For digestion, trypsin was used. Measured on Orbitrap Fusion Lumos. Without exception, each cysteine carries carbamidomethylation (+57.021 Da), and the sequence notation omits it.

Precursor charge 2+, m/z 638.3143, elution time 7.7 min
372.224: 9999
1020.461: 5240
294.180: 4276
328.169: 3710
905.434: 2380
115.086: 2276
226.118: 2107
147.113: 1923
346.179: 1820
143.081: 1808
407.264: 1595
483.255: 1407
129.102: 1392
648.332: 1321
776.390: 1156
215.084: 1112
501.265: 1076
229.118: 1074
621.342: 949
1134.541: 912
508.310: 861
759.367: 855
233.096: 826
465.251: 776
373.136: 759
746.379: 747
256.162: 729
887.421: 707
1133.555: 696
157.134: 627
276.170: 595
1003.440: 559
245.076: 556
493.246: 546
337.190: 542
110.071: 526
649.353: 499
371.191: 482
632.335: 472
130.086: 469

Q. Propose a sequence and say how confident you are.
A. AALDEQFEPQK
Probability correct: 99%

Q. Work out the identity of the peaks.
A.
  115.09 a2
  129.10 y1-H2O
  130.09 y1-NH3
  143.08 b2
  147.11 y1
  226.12 PQ internal
  229.12 LD internal
  245.08 DE internal
  256.16 b3
  371.19 b4
  372.22 y3
  373.14 DEQ internal
  483.26 y4-H2O
  501.27 y4
  648.33 y5
  759.37 y6-NH3
  776.39 y6
  887.42 y7-H2O
  905.43 y7
  1003.44 y8-NH3
  1020.46 y8
  1133.56 y9

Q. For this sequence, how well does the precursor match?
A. The mass error is -0.2 ppm, as the calculated m/z is 638.3144.

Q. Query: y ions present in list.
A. y1, y3, y4, y5, y6, y7, y8 and y9.